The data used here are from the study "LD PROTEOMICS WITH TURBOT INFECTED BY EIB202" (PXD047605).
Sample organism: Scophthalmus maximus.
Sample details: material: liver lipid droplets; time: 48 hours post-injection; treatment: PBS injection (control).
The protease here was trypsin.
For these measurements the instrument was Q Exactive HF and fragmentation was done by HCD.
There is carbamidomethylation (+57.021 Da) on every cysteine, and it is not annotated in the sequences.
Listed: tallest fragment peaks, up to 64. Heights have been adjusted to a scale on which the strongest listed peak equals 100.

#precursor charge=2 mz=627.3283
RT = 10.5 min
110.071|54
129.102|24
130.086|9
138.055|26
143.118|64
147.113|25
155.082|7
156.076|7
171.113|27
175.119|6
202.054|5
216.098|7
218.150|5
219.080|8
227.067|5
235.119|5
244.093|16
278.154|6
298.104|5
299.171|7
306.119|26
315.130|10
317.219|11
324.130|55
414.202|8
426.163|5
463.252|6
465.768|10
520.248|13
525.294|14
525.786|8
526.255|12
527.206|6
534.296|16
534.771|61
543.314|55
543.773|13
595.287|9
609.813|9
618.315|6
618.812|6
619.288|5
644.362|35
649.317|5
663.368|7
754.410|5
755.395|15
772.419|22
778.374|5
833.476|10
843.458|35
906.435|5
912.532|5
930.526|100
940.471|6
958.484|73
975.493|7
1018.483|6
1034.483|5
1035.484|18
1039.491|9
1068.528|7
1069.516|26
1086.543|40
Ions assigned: y10 = 930.53, b3 = 324.13, imm(H) = 110.07, b3-18 = 306.12, y1 = 147.11, y1-18 = 129.10, y11(2+) = 534.30, y11-18(2+) = 525.29, y10(2+) = 465.77, y9 = 833.48, y1-17 = 130.09, y11-17(2+) = 525.79, y7 = 663.37, parent-17(2+) = 618.81, y5 = 463.25, y2 = 218.15
Top candidate: GEHPGLSIGSTAK (0.99)
Modifications: none
Molecular formula: C53H88N16O19
Error: +0.7 ppm
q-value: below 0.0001
Observed mass: 1252.642 Da
Order not fixed by the main ion series: G1-E2, G5-L6, S7-I8, G9-T11